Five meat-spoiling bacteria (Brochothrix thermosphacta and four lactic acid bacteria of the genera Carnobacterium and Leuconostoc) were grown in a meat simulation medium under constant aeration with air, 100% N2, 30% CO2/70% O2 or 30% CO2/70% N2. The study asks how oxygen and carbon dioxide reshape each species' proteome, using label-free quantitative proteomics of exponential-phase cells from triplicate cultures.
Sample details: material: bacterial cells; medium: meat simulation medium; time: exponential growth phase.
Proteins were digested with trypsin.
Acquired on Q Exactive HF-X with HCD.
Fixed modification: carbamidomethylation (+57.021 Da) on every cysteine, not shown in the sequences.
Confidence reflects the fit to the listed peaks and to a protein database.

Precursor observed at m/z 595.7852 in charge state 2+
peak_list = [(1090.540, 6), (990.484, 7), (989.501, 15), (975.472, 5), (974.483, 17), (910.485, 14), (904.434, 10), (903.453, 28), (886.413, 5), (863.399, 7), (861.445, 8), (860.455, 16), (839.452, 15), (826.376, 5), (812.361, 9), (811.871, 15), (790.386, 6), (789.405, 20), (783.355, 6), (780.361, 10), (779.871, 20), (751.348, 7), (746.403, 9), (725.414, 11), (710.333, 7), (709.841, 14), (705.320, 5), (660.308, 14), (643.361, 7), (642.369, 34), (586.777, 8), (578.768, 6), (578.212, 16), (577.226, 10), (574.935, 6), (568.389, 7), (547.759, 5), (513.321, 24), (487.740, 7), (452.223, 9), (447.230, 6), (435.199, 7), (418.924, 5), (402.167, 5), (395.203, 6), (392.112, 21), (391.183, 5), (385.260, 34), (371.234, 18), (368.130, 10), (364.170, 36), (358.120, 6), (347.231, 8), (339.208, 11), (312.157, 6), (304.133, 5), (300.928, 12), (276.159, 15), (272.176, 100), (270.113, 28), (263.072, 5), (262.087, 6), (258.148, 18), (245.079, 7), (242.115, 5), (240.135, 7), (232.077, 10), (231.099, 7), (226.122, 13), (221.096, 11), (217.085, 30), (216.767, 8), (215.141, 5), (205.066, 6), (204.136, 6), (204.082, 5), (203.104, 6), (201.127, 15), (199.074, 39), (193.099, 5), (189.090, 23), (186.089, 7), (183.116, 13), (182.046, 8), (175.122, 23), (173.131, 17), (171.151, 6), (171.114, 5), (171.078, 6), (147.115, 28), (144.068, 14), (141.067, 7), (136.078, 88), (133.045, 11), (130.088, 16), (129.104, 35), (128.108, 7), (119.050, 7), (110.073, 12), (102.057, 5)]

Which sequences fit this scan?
{"DTANM[Oxidation]EQLPR": "near certain, 99%"}

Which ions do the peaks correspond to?
immonium E at 102.057; y1 at 175.122; a2 at 189.090; b2-18 at 199.074; b2 at 217.085; b3-18 at 270.113; y2 at 272.176; internal QLP at 339.208; y3 at 385.260; y6(2+) at 395.203; b4 at 402.167; y7(2+) at 452.223; y8(2+) at 487.740; y4 at 513.321; parent-18(2+) at 586.777; y5 at 642.369; y6 at 789.405; y7-64 at 839.452; y7-17 at 886.413; y7 at 903.453; y8-64 at 910.485; y8 at 974.483

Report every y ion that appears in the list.
y1, y2, y3, y4, y5, y6, y7 and y8.

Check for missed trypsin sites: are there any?
No missed cleavages.

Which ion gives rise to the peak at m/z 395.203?
mz=395.203; ion=y6(2+); description=the last 6 residues (MEQLPR), charge 2+